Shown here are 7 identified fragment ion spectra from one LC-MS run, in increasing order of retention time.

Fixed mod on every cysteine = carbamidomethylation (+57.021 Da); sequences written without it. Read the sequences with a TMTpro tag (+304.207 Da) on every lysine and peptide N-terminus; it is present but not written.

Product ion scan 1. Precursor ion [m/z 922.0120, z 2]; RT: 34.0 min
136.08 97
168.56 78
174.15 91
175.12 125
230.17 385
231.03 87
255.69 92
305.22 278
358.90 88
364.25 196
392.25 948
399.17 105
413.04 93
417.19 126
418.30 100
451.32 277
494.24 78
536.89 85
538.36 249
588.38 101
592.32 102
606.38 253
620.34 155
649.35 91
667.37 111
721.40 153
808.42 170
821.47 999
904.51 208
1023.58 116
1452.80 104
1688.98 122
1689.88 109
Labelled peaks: y1 451.32, y2 538.36, y5 821.47, b1 392.25, b3 620.34, b4 721.40, b5 808.42, y6-H2O 904.51, a1 364.25, internal-PMTS 417.19, tag ion 305.22
Proposed peptide: SPMTSLTPGESK 99%
Share of listed intensity explained: 59%; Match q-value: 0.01; Organism: Mus musculus; Precursor neutral mass: 1842.009 Da

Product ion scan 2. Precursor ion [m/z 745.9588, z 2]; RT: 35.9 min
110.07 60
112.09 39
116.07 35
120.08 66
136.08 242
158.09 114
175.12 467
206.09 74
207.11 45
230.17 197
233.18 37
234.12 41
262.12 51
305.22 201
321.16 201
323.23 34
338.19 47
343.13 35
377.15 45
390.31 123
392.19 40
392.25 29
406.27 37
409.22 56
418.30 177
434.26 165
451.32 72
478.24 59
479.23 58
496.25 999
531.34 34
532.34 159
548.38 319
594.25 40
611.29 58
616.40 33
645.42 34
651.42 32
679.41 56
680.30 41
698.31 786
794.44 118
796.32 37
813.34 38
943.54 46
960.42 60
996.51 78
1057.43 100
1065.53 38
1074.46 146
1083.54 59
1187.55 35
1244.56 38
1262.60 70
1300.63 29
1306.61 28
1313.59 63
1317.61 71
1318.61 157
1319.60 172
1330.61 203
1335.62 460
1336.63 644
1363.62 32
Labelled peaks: y1 451.32, y2 548.38, b1 434.26, b6 943.54, y2-NH3 531.34, a1 406.27, a3 616.40, tag ion 305.22
Proposed peptide: EPIALDPK 90%
Share of listed intensity explained: 11%; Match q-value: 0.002; Organism: Mus musculus; Precursor neutral mass: 1489.903 Da

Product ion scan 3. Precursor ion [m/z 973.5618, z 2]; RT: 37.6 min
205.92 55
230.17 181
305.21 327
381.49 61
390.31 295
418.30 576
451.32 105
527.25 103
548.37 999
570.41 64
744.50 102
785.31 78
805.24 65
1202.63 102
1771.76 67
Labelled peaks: y1 451.32, y2 548.37, y4 744.50, b1 418.30, b8 1202.63, a1 390.31, internal-PSDNL 527.25, tag ion 305.21
Proposed peptide: IPSDNLEEPVPK 90%
Share of listed intensity explained: 82%; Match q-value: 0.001; Organism: Mus musculus; Precursor neutral mass: 1945.109 Da

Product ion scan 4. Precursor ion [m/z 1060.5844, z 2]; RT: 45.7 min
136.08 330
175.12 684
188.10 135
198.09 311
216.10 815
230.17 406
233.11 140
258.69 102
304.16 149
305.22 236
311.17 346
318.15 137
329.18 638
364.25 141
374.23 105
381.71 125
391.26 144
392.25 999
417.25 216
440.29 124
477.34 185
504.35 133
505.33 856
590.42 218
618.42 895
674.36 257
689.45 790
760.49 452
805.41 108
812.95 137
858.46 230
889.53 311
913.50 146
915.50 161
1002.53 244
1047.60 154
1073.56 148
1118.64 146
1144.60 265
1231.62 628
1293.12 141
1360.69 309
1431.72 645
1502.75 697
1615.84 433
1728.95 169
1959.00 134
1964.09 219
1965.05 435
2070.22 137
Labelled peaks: y1 175.12, y2 304.16, y3 417.25, y6 674.36, y8 915.50, y9 1002.53, y10 1073.56, y11 1144.60, y12 1231.62, y13 1360.69, y14 1431.72, y15 1502.75, y16 1615.84, y17 1728.95, b1 392.25, b2 505.33, b3 618.42, b4 689.45, b5 760.49, b6 889.53, b8 1047.60, b9 1118.64, a1 364.25, a2 477.34, a3 590.42, internal-SLQ-H2O 311.17, internal-SLQ 329.18, tag ion 305.22
Proposed peptide: SLLAAESAASLQGAELER 99%
Share of listed intensity explained: 71%; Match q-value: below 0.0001; Organism: Mus musculus; Precursor neutral mass: 2119.154 Da

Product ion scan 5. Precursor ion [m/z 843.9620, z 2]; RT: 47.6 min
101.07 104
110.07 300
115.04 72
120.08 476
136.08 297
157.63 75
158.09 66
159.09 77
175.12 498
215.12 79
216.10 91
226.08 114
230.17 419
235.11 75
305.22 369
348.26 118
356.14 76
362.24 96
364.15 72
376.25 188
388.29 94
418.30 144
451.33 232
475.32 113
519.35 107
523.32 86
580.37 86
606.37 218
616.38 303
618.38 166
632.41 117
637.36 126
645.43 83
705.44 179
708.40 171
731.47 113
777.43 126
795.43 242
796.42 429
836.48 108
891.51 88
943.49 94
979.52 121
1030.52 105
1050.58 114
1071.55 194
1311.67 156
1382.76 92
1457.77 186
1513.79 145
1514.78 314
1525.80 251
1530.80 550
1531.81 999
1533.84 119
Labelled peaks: y1 175.12, y5 616.38, y8 979.52, y11 1311.67, b1 376.25, b2 523.32, b3 637.36, b4 708.40, b5 795.43, b7 1071.55, y1-NH3 158.09, b5-H2O 777.43, a1 348.26, internal-SFE 364.15, immonium Q 101.07, immonium F 120.08, tag ion 305.22
Proposed peptide: AFNASFELSQLR 99%
Share of listed intensity explained: 33%; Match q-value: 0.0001; Organism: Mus musculus; Precursor neutral mass: 1685.909 Da

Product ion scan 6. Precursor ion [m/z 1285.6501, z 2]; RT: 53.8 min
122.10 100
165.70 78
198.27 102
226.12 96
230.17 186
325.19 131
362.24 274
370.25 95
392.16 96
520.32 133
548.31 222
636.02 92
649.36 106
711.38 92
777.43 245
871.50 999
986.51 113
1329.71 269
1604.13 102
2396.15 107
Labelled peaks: y8 871.50, y9 986.51, y12 1329.71, b1 362.24, b2 548.31, b3 649.36, b4 777.43, a2 520.32, internal-PQ 226.12, internal-PQV 325.19
Proposed peptide: GWTQWYDLTEDGTRPQVIT 90%
Share of listed intensity explained: 71%; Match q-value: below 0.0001; Organism: Mus musculus; Precursor neutral mass: 2569.286 Da

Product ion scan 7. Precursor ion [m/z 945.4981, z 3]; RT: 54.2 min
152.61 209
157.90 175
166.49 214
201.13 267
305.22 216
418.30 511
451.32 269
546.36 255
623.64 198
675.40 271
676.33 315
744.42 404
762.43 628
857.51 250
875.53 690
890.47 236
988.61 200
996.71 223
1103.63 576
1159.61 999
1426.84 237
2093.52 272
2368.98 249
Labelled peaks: y6 676.33, y8 890.47, y11 1159.61, b1 418.30, b2 546.36, b3 675.40, b4 762.43, b5 875.53, b6 988.61, b7 1103.63, b4-H2O 744.42, b5-H2O 857.51, internal-SL 201.13
Proposed peptide: IQESLIDLEGSADPTATLTAAEER 90%
Share of listed intensity explained: 71%; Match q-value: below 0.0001; Organism: Mus musculus; Precursor neutral mass: 2833.472 Da

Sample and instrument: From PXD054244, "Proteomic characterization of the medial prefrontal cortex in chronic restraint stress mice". Biological source: Mus musculus. Experimental condition: material: medial prefrontal cortex. Enzyme: trypsin. Instrument | Orbitrap Fusion Lumos.